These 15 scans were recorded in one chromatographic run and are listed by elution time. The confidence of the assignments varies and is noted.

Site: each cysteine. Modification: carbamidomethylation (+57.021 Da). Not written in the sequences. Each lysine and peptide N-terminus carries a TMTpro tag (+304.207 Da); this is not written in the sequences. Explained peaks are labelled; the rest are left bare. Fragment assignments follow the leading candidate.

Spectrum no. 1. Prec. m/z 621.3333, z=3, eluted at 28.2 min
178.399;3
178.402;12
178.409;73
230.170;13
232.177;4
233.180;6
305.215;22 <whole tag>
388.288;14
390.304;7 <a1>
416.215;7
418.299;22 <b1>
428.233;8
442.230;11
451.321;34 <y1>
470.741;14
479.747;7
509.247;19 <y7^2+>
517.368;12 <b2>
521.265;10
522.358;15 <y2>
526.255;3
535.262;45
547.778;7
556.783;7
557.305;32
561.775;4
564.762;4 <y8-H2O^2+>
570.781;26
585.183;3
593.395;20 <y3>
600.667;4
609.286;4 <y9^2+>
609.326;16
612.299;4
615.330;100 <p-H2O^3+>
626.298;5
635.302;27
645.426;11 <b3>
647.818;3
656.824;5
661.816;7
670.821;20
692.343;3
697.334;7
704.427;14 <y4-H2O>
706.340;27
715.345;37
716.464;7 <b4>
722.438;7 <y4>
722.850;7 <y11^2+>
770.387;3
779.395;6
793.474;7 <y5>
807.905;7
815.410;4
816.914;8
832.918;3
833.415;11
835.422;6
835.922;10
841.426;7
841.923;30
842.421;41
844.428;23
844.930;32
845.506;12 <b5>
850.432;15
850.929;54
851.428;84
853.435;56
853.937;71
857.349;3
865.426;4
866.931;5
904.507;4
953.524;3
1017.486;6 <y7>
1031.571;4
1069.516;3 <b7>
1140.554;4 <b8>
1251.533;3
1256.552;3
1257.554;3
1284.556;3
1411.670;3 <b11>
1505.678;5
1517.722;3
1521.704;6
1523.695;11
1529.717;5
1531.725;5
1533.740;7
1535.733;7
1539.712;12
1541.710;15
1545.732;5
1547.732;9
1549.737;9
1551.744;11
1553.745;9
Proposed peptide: IVQAEGEAEAAK + a calcium ion in place of two protons (+37.947 Da) (site open)
Estimated confidence: 0.90
Lower-ranked matches: none
From protein: Prohibitin-2 (PHB2, Q99623)

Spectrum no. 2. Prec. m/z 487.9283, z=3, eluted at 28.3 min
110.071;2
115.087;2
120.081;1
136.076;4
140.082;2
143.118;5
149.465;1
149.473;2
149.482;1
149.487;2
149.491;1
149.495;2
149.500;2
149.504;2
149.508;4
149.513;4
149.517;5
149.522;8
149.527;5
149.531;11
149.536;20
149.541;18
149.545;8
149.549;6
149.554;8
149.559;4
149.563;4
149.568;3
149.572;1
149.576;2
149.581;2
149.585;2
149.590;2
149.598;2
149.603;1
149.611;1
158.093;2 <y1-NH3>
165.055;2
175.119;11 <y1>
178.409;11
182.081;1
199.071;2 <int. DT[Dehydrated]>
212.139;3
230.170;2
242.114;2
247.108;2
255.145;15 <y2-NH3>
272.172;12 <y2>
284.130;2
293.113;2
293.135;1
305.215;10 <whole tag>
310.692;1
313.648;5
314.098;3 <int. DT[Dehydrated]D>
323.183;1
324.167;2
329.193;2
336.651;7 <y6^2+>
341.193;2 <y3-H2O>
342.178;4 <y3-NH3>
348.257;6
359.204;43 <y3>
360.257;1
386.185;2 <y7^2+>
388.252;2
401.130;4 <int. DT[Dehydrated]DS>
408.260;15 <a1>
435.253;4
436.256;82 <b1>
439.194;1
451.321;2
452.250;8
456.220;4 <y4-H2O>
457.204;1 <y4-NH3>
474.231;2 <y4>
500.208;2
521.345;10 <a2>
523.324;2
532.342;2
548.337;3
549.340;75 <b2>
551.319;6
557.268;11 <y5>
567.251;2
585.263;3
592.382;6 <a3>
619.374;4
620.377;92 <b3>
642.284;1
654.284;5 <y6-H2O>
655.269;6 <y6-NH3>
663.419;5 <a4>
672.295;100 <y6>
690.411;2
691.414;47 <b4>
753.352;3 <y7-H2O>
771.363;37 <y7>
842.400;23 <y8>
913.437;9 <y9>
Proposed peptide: MIAAVDT[Dehydrated]DSPR
Estimated confidence: 0.65
Lower-ranked matches: MIAAVDTD[Dehydrated]SPR (0.15); MIAAVD[Dehydrated]TDSPR (0.05)
These differ only in where the modification sits.
From protein: Apoptosis regulator BAX (BAX, Q07812)

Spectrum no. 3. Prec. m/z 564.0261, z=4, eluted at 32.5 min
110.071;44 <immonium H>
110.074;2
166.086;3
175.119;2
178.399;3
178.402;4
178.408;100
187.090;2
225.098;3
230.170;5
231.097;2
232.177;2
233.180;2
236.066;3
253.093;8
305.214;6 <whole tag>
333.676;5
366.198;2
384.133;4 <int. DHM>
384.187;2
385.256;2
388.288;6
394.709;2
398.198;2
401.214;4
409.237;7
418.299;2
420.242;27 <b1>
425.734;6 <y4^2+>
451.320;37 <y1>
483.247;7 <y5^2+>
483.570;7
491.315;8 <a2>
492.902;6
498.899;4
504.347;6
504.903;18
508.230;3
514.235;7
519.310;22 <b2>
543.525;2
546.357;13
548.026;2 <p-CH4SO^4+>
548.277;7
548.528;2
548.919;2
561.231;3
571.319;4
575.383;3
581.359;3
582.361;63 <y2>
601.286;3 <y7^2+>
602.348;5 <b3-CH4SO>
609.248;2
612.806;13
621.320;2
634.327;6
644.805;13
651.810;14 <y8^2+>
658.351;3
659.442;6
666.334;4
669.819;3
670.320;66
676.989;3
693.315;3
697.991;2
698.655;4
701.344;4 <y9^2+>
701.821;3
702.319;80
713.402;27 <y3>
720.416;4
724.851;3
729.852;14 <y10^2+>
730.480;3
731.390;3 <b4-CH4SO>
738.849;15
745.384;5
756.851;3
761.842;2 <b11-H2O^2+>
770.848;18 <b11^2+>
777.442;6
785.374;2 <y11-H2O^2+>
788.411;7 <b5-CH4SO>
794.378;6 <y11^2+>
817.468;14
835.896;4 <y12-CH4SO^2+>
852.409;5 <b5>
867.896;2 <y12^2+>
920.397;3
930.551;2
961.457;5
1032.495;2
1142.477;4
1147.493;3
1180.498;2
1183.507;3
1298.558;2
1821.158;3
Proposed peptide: DVM[Oxidation]EGVTVDDHMMK + a sodium ion in place of a proton (+21.982 Da) (site open)
Estimated confidence: 0.90
Lower-ranked matches: none
From protein: DBIRD complex subunit ZNF326 (ZNF326, Q5BKZ1)

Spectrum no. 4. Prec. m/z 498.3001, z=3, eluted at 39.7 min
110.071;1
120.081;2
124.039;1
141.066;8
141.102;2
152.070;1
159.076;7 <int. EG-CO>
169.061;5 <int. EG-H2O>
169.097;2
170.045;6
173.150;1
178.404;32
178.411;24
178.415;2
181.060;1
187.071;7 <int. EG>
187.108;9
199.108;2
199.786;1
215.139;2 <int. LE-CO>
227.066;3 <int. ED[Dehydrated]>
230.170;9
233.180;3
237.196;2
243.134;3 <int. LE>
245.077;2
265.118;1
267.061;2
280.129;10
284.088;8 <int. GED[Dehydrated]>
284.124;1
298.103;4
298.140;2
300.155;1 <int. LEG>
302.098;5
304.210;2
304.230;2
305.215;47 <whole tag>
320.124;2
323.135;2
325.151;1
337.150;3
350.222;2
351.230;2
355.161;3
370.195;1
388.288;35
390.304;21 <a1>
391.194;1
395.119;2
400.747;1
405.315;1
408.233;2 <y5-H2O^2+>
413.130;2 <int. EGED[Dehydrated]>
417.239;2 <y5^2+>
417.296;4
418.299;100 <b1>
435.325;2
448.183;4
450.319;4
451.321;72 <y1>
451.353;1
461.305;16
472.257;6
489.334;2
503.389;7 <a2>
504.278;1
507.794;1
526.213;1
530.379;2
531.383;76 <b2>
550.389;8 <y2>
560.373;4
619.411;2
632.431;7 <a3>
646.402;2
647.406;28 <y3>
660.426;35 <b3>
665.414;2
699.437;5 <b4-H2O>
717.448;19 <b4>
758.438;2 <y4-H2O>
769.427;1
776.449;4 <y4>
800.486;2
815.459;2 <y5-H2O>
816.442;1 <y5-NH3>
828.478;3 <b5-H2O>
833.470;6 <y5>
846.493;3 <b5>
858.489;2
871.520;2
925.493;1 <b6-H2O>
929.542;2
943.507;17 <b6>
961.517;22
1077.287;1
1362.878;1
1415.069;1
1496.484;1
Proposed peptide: LLEGED[Dehydrated]VK
Estimated confidence: 0.75
Lower-ranked matches: LLEGE[Dehydrated]DVK (0.15)
These differ only in where the modification sits.
From protein: Keratin, type I cytoskeletal 20 (KRT20, P35900)

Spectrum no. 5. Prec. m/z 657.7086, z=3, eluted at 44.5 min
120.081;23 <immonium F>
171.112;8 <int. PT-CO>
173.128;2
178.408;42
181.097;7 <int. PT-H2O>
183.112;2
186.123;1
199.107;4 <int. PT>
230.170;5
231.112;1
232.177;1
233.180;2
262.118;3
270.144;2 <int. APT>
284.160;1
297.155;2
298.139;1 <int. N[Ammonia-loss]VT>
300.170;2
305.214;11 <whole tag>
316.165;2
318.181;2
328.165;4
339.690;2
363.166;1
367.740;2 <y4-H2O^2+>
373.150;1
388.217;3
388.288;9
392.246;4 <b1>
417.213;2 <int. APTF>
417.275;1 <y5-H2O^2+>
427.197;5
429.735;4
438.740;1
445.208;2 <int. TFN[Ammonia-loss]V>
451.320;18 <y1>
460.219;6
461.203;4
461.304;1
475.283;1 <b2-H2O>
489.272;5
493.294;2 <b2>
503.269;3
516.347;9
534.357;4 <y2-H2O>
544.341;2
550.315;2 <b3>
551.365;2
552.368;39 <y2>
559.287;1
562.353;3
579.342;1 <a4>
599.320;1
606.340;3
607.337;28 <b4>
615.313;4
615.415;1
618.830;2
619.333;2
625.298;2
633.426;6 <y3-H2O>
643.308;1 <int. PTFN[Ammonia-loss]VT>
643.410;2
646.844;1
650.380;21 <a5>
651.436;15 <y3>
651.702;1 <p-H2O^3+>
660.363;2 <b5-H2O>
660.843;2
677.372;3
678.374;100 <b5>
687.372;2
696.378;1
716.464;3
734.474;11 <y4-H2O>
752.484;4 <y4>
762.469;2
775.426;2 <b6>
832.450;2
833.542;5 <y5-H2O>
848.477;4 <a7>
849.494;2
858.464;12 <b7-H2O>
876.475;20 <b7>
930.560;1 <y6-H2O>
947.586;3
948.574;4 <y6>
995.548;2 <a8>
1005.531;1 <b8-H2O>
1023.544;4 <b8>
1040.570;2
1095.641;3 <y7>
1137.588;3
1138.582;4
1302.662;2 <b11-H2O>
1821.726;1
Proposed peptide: STGGAPTFN[Ammonia-loss]VTVTK
Estimated confidence: 0.70
Lower-ranked matches: none

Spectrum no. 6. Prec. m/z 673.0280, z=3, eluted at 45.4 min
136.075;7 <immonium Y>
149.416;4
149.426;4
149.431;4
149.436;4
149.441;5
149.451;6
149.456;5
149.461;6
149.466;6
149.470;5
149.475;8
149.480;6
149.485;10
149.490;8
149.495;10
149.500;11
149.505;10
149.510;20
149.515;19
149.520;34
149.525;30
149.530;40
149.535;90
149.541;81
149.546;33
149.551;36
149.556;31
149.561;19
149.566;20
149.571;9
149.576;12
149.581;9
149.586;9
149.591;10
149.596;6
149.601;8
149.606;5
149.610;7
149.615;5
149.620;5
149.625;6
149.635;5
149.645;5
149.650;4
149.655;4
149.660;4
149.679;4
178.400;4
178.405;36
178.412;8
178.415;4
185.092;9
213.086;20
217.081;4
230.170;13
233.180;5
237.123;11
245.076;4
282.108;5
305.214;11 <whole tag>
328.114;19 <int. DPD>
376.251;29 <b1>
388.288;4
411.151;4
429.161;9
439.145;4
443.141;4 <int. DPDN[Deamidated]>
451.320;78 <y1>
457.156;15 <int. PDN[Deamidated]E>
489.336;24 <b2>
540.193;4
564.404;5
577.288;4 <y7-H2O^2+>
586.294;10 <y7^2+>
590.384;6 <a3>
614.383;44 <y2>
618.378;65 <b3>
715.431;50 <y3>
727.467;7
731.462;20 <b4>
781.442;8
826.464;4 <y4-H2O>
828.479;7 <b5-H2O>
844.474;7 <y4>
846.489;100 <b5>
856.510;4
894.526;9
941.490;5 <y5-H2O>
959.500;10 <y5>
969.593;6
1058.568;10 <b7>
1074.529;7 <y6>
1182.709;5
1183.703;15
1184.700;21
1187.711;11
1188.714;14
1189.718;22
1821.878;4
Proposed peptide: ALELDPDN[Deamidated]ETYK
Estimated confidence: 0.99
Lower-ranked matches: none
Elemental formula: C77[13C]14H143N15[15N]4O31; Calculated monoisotopic mass: 2016.0548 Da; Backbone bonds with an ion: 11 of 11; From protein: Small glutamine-rich tetratricopeptide repeat-containing protein alpha (SGTA, O43765)

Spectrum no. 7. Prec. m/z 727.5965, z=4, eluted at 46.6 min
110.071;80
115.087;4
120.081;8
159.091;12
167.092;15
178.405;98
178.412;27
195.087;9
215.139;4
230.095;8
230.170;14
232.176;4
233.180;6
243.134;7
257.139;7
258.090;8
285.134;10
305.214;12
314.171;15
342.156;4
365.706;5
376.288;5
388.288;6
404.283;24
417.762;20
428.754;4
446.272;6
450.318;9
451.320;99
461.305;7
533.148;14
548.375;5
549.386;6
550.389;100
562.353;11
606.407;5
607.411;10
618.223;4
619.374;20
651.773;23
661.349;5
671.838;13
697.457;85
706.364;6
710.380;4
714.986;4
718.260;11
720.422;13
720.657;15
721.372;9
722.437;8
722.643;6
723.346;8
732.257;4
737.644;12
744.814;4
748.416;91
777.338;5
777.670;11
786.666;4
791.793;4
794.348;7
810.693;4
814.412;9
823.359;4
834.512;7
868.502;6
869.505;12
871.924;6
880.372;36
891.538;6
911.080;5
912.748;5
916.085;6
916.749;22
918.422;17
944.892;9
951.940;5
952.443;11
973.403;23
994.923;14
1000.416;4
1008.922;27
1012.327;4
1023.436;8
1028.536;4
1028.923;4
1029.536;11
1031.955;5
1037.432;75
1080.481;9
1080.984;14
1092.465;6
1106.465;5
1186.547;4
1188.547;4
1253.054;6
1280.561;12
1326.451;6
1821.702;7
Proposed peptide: not identified

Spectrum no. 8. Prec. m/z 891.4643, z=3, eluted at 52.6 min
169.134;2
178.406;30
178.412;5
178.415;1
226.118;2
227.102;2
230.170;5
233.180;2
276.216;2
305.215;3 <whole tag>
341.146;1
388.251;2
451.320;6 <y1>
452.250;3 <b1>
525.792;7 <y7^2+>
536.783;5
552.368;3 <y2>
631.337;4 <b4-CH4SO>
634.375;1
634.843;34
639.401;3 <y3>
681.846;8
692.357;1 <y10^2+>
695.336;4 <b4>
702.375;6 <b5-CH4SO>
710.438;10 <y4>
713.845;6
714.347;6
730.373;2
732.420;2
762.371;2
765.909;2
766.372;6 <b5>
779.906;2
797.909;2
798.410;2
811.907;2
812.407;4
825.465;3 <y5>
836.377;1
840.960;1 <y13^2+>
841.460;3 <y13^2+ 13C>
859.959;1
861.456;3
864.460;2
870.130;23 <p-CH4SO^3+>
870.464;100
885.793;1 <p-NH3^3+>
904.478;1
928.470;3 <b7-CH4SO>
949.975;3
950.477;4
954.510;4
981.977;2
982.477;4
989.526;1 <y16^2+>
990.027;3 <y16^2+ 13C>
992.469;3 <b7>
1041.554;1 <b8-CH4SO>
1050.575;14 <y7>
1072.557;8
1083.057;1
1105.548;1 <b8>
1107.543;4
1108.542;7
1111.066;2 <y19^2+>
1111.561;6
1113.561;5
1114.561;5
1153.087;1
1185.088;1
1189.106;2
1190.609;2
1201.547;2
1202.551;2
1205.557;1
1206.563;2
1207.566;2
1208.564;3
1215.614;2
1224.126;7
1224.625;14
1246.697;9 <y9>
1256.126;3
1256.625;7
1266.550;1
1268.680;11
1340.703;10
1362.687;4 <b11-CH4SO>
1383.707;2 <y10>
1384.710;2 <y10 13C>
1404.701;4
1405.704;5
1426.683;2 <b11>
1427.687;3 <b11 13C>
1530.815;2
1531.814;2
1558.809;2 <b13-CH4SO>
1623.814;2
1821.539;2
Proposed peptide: M[Oxidation]GGEAPELALDPVPQDASTK + a sodium ion in place of a proton (+21.982 Da) (site open)
Estimated confidence: 0.90
Lower-ranked matches: none
From protein: Apoptosis regulator BAX (BAX, Q07812)

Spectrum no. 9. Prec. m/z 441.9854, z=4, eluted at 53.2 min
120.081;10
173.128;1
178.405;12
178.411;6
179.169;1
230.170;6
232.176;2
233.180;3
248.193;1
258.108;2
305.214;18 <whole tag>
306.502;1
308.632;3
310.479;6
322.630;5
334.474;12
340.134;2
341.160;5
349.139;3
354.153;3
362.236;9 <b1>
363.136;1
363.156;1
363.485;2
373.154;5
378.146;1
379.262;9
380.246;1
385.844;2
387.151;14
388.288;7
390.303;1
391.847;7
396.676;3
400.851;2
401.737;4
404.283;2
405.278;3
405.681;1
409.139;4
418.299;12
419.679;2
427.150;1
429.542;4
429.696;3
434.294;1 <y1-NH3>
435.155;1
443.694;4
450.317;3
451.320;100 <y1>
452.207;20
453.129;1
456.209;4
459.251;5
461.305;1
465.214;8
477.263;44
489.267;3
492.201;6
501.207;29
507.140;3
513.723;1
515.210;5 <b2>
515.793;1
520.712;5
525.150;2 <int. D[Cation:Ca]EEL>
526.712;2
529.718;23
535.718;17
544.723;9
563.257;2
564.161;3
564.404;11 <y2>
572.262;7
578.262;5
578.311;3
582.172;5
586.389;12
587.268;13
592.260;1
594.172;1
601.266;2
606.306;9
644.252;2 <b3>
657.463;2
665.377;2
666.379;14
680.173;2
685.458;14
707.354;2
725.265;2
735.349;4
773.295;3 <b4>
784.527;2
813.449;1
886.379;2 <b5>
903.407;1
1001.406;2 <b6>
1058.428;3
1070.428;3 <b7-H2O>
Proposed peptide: GDEELDSLIK and a calcium ion in place of two protons (+37.947 Da), position not fixed by the fragments
Estimated confidence: 0.90
Lower-ranked matches: none

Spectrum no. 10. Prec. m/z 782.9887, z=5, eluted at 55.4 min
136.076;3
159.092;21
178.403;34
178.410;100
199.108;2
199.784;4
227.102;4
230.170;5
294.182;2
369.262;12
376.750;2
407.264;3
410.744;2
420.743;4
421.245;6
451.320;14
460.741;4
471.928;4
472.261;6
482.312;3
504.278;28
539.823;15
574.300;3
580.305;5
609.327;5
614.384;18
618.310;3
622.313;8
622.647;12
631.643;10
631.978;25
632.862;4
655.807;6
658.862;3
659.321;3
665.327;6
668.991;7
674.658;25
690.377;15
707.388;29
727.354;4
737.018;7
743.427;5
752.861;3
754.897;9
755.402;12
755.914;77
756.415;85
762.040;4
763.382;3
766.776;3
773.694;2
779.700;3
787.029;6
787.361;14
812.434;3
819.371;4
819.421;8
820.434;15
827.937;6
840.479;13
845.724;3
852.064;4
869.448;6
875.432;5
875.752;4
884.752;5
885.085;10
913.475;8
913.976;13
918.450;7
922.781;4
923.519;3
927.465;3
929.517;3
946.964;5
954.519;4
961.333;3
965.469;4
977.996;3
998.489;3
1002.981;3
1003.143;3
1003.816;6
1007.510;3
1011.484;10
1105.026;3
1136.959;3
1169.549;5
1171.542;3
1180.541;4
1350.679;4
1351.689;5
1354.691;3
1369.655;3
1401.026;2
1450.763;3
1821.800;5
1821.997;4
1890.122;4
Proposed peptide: no peptide assigned

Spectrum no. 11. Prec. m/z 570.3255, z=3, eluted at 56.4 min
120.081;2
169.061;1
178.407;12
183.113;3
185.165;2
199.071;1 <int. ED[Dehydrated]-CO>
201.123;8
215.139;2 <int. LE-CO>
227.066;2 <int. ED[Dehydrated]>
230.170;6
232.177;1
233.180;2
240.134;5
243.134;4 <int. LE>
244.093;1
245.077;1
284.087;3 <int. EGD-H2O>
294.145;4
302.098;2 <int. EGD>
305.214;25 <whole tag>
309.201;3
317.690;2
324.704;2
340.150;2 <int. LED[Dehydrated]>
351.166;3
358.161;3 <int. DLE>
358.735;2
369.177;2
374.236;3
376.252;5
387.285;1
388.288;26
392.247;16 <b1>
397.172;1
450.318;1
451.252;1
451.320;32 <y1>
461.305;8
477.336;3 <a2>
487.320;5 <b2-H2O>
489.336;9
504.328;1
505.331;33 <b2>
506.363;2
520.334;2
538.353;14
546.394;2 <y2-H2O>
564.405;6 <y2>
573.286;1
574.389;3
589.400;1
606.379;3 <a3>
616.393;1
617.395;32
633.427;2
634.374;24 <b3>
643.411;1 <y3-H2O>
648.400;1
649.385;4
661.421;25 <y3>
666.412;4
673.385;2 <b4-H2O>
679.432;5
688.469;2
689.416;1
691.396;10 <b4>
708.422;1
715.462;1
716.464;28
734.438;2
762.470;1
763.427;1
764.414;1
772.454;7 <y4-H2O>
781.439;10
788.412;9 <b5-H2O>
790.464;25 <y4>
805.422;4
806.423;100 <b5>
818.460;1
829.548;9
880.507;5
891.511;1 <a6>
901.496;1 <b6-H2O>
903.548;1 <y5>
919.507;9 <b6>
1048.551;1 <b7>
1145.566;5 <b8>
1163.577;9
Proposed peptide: SLEGDLED[Dehydrated]LK
Estimated confidence: 0.85
Lower-ranked matches: none
Elemental formula: C63[13C]14H127N13[15N]4O25; Calculated monoisotopic mass: 1707.9540 Da; Backbone bonds with an ion: 9 of 9; From protein: Lamin-B1 (LMNB1, P20700)

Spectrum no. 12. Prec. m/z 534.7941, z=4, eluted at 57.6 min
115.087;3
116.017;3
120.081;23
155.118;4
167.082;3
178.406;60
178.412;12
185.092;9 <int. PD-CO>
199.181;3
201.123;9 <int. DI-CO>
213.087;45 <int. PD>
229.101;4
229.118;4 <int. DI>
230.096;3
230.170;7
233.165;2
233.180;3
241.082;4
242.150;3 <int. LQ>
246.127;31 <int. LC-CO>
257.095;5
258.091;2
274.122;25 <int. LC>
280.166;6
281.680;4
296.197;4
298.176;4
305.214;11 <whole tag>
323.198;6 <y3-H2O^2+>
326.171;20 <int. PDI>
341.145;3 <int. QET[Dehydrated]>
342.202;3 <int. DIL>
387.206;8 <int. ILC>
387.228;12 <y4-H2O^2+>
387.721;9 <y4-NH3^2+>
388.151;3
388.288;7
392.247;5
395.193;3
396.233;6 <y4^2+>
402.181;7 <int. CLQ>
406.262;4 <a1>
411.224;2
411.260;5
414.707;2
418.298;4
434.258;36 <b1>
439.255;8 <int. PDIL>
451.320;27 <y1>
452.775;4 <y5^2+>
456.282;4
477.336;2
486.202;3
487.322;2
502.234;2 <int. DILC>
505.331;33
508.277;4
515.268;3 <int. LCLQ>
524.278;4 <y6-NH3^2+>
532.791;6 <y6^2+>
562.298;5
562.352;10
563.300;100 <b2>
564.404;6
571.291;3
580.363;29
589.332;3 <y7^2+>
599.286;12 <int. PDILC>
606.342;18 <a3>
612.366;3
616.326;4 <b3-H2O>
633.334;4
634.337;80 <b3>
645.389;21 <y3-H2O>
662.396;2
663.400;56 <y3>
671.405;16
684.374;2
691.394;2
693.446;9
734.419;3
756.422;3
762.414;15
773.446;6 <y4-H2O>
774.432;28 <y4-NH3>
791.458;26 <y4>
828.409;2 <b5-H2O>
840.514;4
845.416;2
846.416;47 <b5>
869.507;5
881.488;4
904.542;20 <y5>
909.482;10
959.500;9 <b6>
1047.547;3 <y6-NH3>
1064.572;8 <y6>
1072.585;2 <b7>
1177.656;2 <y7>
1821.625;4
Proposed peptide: EEAPDILCLQET[Dehydrated]K
Estimated confidence: 0.65
Lower-ranked matches: EEAPDILCLQE[Dehydrated]TK (0.25)
These differ only in where the modification sits.
From protein: DNA repair nuclease/redox regulator APEX1 (APEX1, P27695)

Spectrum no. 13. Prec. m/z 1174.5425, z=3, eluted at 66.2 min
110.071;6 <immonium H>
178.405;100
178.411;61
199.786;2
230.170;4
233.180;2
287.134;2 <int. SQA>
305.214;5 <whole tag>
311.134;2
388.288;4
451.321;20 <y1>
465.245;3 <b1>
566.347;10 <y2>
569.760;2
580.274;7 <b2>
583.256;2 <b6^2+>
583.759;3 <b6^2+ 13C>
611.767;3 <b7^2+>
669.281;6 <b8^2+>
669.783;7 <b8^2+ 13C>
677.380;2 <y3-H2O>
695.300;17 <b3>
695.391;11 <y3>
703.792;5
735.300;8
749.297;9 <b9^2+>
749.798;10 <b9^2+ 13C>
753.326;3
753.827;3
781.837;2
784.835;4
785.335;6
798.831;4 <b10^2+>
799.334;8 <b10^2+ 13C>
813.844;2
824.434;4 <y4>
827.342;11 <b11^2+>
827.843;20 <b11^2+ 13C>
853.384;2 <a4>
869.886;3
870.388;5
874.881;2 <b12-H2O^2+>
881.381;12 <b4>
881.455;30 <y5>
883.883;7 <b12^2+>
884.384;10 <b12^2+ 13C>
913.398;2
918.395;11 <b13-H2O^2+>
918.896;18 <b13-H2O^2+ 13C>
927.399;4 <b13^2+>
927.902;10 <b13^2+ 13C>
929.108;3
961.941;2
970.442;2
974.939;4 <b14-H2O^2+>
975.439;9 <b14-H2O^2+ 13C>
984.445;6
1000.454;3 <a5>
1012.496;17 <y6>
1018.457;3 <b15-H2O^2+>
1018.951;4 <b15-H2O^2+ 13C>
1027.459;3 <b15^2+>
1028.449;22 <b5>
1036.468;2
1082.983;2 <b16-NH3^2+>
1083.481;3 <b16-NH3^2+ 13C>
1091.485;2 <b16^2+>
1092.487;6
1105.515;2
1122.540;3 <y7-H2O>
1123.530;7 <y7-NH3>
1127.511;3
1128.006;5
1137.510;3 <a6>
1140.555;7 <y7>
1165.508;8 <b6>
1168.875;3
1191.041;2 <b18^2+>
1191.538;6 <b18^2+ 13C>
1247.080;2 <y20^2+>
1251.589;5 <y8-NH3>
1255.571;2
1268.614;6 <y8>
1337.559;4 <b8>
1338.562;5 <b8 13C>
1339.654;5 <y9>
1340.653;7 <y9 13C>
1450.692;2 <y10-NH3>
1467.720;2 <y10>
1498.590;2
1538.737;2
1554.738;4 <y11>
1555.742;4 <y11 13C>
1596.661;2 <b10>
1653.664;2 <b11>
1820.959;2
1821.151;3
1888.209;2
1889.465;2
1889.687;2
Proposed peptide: CDDWFHGDCVGLSLSQAQQMGEEDK picked at isotope +1
Estimated confidence: 0.99
Lower-ranked matches: none
Elemental formula: C136[13C]14H228N36[15N]4O51S3; Calculated monoisotopic mass: 3519.5990 Da; Backbone bonds with an ion: 24 of 24; From protein: PHD finger protein 3 (PHF3, Q92576)

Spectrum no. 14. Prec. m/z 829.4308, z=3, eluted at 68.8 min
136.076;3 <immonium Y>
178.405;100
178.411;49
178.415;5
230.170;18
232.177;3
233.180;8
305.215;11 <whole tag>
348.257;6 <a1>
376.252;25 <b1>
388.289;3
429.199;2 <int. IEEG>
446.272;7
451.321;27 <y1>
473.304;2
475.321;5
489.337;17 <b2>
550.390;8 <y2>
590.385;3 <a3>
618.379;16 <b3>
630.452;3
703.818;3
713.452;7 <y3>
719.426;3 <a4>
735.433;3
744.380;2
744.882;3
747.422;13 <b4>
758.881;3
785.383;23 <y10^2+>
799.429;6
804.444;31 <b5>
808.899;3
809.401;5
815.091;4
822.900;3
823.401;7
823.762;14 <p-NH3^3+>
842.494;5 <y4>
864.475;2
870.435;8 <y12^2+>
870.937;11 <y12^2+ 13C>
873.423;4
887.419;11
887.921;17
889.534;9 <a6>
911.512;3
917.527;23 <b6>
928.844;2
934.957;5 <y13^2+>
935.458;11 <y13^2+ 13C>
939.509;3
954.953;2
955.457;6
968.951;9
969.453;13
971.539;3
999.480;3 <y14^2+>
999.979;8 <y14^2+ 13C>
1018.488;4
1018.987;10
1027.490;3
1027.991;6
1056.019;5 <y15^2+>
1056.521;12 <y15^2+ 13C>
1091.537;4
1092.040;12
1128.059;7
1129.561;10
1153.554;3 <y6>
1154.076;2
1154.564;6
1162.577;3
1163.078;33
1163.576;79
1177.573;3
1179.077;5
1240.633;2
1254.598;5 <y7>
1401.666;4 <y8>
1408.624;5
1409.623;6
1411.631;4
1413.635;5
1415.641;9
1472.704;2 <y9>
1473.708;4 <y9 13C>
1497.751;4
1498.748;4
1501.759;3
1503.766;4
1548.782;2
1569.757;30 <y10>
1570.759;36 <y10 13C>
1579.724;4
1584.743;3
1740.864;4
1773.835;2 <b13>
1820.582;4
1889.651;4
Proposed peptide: AIEEGIPAFTCEEYVK plus a sodium ion in place of a proton (+21.982 Da), site not determined
Estimated confidence: 0.90
Lower-ranked matches: none
From protein: Exosome complex exonuclease RRP44 (DIS3, Q9Y2L1)

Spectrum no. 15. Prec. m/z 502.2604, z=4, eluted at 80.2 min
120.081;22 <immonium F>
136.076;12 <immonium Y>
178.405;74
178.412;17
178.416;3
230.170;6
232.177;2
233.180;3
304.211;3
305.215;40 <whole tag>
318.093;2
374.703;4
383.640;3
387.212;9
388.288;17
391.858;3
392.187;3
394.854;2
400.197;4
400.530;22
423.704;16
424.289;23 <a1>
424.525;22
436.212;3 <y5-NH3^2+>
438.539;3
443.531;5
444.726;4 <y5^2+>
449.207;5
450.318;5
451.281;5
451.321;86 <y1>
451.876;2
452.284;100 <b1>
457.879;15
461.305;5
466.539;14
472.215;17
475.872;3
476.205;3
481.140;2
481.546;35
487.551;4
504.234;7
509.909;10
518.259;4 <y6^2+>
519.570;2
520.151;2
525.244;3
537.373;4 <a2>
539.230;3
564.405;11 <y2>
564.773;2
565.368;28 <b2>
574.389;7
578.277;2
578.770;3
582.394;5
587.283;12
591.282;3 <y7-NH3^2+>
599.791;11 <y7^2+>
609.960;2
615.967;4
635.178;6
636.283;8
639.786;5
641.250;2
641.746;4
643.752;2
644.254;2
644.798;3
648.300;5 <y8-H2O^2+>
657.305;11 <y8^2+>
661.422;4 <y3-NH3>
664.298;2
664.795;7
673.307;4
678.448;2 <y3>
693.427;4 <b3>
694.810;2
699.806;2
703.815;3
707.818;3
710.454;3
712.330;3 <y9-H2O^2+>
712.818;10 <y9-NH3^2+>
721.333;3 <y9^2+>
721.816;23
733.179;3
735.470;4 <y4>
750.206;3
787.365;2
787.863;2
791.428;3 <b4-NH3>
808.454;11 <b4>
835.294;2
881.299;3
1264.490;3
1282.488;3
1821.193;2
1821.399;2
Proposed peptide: FLQDYFDGNLK with a calcium ion in place of two protons (+37.947 Da) (unlocalised)
Estimated confidence: 0.90
Lower-ranked matches: none
From protein: Protein disulfide-isomerase A3 (PDIA3, P30101)

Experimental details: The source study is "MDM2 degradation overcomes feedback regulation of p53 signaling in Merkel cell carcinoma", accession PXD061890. Origin (species): Homo sapiens. Proteolysis: trypsin. Spectra were acquired by HCD fragmentation; the instrument was Orbitrap Fusion Lumos.